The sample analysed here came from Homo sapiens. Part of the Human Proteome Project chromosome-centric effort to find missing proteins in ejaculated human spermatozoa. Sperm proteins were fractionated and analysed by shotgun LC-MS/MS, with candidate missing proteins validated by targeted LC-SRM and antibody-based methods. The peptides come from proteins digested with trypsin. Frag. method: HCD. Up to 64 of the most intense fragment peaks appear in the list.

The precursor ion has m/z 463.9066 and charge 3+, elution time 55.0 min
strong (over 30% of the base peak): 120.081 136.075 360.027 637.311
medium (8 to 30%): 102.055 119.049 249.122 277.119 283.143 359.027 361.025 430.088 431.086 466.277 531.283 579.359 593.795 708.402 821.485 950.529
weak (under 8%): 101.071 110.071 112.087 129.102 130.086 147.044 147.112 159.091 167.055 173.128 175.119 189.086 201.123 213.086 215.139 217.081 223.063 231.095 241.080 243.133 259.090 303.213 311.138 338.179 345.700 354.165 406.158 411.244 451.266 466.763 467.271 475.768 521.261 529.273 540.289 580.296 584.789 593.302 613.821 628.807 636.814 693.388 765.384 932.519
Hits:
  YFEELELYRK - confident, 99%
Monoisotopic mass: 1388.6976 Da
Share of listed intensity explained: 62%
Source protein: High mobility group protein B4 (HMGB4, Q8WW32)
Protein's organism: Homo sapiens
Fragment matches:
  102.055 imm E
  112.087 imm R-NH3
  120.081 imm F
  129.102 y1-H2O
  130.086 y1-NH3
  136.075 imm Y
  147.112 y1
  215.139 internal EL-CO
  231.095 internal EE-CO
  241.080 internal EE-H2O
  243.133 internal EL
  249.122 internal FE-CO
  259.090 internal EE
  277.119 internal FE
  283.143 a2
  303.213 y2
  311.138 b2
  345.700 y5-H2O(2+)
  406.158 internal FEE
  411.244 y6(2+)
  466.277 y3
  466.763 y7-H2O(2+)
  475.768 y7(2+)
  531.283 y8-H2O(2+)
  540.289 y8(2+)
  579.359 y4
  613.821 y9(2+)
  708.402 y5
  821.485 y6
  932.519 y7-H2O
  950.529 y7